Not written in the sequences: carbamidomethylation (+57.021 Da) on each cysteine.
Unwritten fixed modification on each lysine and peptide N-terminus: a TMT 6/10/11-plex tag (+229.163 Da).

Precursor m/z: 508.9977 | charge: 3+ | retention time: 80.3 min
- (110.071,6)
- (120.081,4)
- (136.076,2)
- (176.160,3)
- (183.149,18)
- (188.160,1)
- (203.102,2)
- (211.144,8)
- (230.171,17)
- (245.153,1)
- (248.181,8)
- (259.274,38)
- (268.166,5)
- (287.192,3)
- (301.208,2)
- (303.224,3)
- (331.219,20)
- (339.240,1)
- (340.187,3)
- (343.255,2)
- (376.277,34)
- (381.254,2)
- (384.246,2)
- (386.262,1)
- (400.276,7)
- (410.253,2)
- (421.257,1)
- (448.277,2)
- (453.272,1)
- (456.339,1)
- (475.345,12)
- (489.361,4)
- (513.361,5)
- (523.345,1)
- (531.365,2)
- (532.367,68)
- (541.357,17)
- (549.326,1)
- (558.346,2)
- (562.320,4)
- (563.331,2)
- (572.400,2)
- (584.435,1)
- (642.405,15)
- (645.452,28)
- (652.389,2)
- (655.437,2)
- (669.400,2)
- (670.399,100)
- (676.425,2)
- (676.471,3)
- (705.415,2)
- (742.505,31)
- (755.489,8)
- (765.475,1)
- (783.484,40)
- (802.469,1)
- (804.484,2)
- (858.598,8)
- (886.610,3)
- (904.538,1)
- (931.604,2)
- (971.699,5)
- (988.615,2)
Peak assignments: 183.149 = int. PL-CO, 211.144 = int. PL, 230.171 = tag ion, 268.166 = int. PLG, 303.224 = a_1, 331.219 = b_1, 340.187 = int. PLE, 376.277 = y_1, 381.254 = int. LPLG, 400.276 = a_2, 453.272 = int. PLEL, 475.345 = y_2, 513.361 = a_3, 523.345 = b_3-H2O, 532.367 = y_3, 541.357 = b_3, 642.405 = a_4, 645.452 = y_4, 652.389 = b_4-H2O, 670.399 = b_4, 742.505 = y_5, 755.489 = a_5, 765.475 = b_5-H2O, 783.484 = b_5
ID: TPLELPLGVK
Confidence: 0.99
Modified residues: only the fixed ones; Calculated monoisotopic mass: 1523.9693 Da; Intensity explained: 77%; Bonds covered: 8 of 9; Observed mass: 1523.971 Da; Order taken from the database: P2-L3

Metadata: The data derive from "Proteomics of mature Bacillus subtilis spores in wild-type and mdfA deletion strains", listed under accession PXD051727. Taxonomy: Bacillus subtilis PY79. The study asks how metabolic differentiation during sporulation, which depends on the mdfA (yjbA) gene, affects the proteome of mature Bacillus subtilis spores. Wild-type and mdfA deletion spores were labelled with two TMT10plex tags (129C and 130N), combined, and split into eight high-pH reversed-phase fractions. Conditions of this sample: strain: PY79; material: mature spores; extract: high pH reversed-phase peptide fraction; fraction: 6. Protease: trypsin. Acquired on Orbitrap Fusion.